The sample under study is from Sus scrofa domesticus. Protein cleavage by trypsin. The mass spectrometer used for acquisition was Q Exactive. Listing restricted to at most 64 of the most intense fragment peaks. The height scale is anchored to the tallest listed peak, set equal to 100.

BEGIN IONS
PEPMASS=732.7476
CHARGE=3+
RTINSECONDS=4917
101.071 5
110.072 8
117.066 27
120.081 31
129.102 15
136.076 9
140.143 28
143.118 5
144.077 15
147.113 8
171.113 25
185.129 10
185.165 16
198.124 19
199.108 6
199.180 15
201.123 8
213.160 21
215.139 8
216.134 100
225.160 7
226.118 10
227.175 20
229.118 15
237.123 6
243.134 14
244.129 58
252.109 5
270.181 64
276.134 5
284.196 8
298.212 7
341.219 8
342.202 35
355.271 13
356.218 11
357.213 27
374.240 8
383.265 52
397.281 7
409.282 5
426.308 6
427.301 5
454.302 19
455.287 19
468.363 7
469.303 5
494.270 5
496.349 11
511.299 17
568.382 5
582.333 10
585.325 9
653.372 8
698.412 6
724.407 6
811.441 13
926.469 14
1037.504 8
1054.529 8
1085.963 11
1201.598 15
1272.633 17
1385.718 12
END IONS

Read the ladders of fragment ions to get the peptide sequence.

A precursor at m/z 732.7476 with charge 3+ means a neutral mass of 2195.221 Da.

y series read C-terminus first; origin at water plus a proton (19.018):
y1 147.113: +128.095 = K
y3 374.240: +227.127 = maybe A + R, or L/I + N, or Q + V; order not shown
y4 511.299: +137.059 = H
y5 582.333: +71.034 = A
y6 653.372: +71.039 = A
y7 724.407: +71.035 = A
y8 811.441: +87.034 = S
y9 926.469: +115.028 = D
y10 1054.529: +128.060 = Q
y11 1201.598: +147.069 = F
y12 1272.633: +71.035 = A
y13 1385.718: +113.085 = L/I
The whole peptide (MH+) lies 810.51 above the last y ion, matching a gap that this step does not resolve

From a start of one proton (1.007), the b ions read from the N-terminal end:
b ion 244.129: +243.122 = maybe D + K, or R + S; order not shown
b ion 357.213: +113.084 = L/I
b ion 585.325: +228.112 = maybe D + L/I, or E + V, or M + P; order not shown
b ion 698.412: +113.087 = L/I

The complement of y 1385.718 lies 113.11 from b 698.412: L/I

These singly charged ions give only part of the sequence: [243.122 Da]L[228.112 Da]LLLAFQDSAAAH[227.127 Da]K. L is written for L/I.

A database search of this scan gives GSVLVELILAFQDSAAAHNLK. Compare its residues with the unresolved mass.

Gap 243.122 -> GSV (243.122)
Gap 228.112 -> VE (228.111)
Gap 227.127 -> NL (227.127)
Peptide mass: 2195.195 Da (calculated).

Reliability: fairly confident, 90%
Identified fragments:
imm(Q)	101.071
imm(H)	110.072
a2	117.066
imm(F)	120.081
y1-H2O	129.102
y1	147.113
internal LA	185.129
internal VL-CO	185.165
internal LI-CO	199.180
internal VE-CO	201.123
internal VL	213.160
internal EL-CO	215.139
a3	216.134
b3-H2O	226.118
internal LI	227.175
internal VE	229.118
internal EL	243.134
b3	244.129
internal HN	252.109
internal FQ	276.134
internal ILA	298.212
internal LVE	342.202
internal ELI	356.218
b4	357.213
y3	374.240
internal LVEL	455.287
internal ELIL	469.303
y4-NH3	494.270
y4	511.299
y5	582.333
b6	585.325
y6	653.372
b7	698.412
y7	724.407
y8	811.441
y9	926.469
y10-NH3	1037.504
y10	1054.529
y11	1201.598
y12	1272.633
y13	1385.718